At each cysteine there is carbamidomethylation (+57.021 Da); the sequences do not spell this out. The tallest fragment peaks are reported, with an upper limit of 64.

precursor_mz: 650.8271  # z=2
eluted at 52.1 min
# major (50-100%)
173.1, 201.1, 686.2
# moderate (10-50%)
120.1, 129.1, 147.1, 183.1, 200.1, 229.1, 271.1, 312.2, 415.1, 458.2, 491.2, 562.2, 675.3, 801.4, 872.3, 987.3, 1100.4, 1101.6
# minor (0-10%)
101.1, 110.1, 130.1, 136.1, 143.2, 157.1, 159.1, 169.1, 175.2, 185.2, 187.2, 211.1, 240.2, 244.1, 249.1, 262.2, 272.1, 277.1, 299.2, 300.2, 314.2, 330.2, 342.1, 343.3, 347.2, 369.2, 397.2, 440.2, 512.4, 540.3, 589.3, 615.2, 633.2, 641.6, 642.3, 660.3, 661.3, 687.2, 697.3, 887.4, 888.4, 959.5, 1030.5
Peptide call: TVLDADPMPVDK
Conf.: secure, 99%
Monoisotopic mass: 1299.6381 Da
Precursor error: +1.2 ppm
Bonds covered: 9 of 11
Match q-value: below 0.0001
Neutral mass: 1299.640 Da
Stretches of unproven order: T1-V2, P9-V10
Peak annotations: 129.1: y1-18, 147.1: y1, 173.1: a2, 183.1: b2-18, 201.1: b2, 244.1: y2-18, 262.2: y2, 314.2: b3, 440.2: y4-18, 458.2: y4, 589.3: y5, 615.2: b6, 641.6: parent-18^2+, 686.2: y6, 687.2: y6 iso1, 801.4: y7, 872.3: y8, 987.3: y9, 1100.4: y10, 1101.6: y10 iso1

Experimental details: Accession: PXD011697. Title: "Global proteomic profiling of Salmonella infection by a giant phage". Sample from Salmonella phage SPN3US. Experimental condition: material: cells; medium: M9CA medium with glucose. The digest was prepared with trypsin. The measurements were made on Orbitrap Fusion Lumos. Fragment tolerance: 0.5 m/z.